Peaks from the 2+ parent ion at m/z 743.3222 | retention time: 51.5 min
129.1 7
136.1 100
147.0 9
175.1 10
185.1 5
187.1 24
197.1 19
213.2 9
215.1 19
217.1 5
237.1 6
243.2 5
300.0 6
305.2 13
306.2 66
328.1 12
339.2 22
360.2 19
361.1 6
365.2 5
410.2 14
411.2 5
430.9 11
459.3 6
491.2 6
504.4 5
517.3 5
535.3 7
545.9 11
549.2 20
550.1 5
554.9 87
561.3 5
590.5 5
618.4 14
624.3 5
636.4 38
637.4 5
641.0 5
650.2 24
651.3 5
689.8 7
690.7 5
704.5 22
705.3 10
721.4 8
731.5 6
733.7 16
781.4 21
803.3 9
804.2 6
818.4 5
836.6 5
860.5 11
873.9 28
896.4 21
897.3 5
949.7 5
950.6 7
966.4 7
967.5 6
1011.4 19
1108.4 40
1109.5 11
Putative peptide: ITYPDDMTGADMR, 99%
Mods: none
Molecular formula: C61H96N16O23S2
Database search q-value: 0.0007
Protein: Bifunctional enzyme IspD/IspF (ispDF, A0ABU5LLJ8)
Location: 208-220
Neutral mass: 1484.630 Da
Order taken from the database: I1-T2, G9-D11
Peak identities:
m/z 136.1: immonium Y
m/z 175.1: y1
m/z 187.1: a2
m/z 197.1: b2-H2O
m/z 215.1: b2
m/z 306.2: y2
m/z 360.2: b3-H2O
m/z 361.1: b3-H2O M+1
m/z 545.9: y10-H2O(2+)
m/z 549.2: y5
m/z 550.1: y5 M+1
m/z 554.9: y10(2+)
m/z 636.4: y11(2+)
m/z 650.2: y6
m/z 651.3: y6 M+1
m/z 781.4: y7
m/z 818.4: b7-H2O
m/z 896.4: y8
m/z 897.3: y8 M+1
m/z 966.4: a9
m/z 1011.4: y9
m/z 1108.4: y10
m/z 1109.5: y10 M+1

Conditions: The study covers Rhizobium sp. Leaf68 and Sphingomonas sp. Leaf257. Proteolysis was carried out with trypsin. The fragmentation method was HCD, and the measurements were made on Orbitrap Fusion. Low-resolution MS/MS; allow 0.5 m/z on fragment masses.